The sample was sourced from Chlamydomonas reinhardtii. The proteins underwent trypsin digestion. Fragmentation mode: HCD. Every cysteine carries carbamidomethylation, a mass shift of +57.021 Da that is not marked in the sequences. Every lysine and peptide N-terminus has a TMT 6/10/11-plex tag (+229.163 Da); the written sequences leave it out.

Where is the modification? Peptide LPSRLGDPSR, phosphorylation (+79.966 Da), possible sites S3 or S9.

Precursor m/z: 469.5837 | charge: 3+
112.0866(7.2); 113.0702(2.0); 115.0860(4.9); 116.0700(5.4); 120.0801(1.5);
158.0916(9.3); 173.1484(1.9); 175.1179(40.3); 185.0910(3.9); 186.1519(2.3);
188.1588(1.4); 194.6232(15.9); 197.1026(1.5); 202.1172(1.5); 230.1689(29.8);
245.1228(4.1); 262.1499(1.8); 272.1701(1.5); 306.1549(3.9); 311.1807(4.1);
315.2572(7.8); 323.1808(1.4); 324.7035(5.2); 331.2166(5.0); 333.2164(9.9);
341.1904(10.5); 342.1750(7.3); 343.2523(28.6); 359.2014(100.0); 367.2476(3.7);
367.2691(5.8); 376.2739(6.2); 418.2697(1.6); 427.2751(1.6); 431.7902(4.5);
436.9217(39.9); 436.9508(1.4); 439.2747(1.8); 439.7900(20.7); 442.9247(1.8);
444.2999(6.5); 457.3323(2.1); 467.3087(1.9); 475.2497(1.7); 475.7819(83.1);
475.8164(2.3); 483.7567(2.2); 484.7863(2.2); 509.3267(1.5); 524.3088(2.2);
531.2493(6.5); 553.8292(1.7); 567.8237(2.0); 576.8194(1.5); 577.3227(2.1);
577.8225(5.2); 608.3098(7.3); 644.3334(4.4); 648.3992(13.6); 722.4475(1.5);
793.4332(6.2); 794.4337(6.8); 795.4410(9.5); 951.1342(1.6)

The peptide is LPS(ph)RLGDPSR; the site is S3. The ions y3+ at 359.2014, y5+ at 531.2493 and y6+ at 644.3334 fit S3 and not S9.

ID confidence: confident
Matched peaks: [(175.1179, "y1+"), (262.1499, "y2+"), (359.2014, "y3+"), (531.2493, "y5+"), (644.3334, "y6+"), (343.2523, "b1+"), (158.0916, "y1-NH3+"), (245.1228, "y2-NH3+"), (341.1904, "y3-H2O+"), (342.1750, "y3-NH3+"), (483.7567, "y9-H3PO4++"), (509.3267, "b3-H3PO4+"), (333.2164, "b4-H3PO4++"), (418.2697, "b6-H3PO4++"), (475.7819, "b7-H3PO4++"), (524.3088, "b8-H3PO4++"), (567.8237, "b9-H3PO4++"), (315.2572, "a1+"), (436.9217, "precursor-H3PO4+++"), (185.0910, "internal PS"), (112.0866, "imm(R-NH3)"), (230.1689, "intact tag")]